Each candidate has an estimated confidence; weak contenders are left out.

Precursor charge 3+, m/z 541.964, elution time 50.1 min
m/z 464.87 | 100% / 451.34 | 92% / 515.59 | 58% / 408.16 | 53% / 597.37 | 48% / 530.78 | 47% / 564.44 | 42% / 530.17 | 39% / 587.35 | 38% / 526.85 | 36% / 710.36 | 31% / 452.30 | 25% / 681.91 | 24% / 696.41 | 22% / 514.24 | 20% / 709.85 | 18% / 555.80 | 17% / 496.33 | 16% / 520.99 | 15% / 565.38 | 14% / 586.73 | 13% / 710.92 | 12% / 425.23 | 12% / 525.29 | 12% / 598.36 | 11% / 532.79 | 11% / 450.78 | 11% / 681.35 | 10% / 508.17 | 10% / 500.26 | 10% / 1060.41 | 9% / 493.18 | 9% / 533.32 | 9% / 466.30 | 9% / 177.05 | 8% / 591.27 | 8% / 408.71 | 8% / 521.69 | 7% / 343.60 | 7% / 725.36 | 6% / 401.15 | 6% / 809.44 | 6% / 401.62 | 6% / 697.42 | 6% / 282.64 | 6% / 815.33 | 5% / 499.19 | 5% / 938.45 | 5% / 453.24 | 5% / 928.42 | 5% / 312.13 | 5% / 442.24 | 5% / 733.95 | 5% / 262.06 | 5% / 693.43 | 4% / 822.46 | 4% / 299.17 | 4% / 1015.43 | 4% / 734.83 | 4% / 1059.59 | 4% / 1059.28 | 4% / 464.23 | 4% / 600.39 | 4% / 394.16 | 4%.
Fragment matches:
* 312.13 = y2 +HR
* 425.23 = y3 +L
* 496.33 = y4 +A
* 597.37 = y5 +T
* 299.17 = y5^2
* 696.41 = y6 +V
* 809.44 = y7 +L
* 938.45 = y8 +E
* 442.24 = b1 +[TMTpro]-H
* 815.33 = b4 +DEE
* 408.16 = b4^2
* 928.42 = b5 +L
* 464.87 = b5^2
* 514.24 = b6^2 +V
* 600.39 = b8^2 +TA
* 725.36 = b10^2 +LH
* 525.29 = y9-H2O^2
* 555.80 = b7-H2O^2
* 598.36 = y5 M+1
* 697.42 = y6 M+1
Best candidate: [TMTpro]-HDEELVTALHR
Confidence in the match: 99%
Modifications: a TMTpro tag on the N-terminus
Formula: C64[13C]7H115N19[15N]2O22
Precursor neutral mass: 1622.870 Da

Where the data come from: Origin (species): Streptomyces formicae. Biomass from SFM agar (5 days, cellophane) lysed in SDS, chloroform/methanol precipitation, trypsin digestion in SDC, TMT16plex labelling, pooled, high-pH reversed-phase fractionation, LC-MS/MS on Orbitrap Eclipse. The sample: material: whole-cell biomass; medium: SFM agar; time: 5 days growth. Protease: trypsin. Acquisition details: instrument Orbitrap Eclipse, fragmentation CID. Fragment tolerance: 0.5 m/z.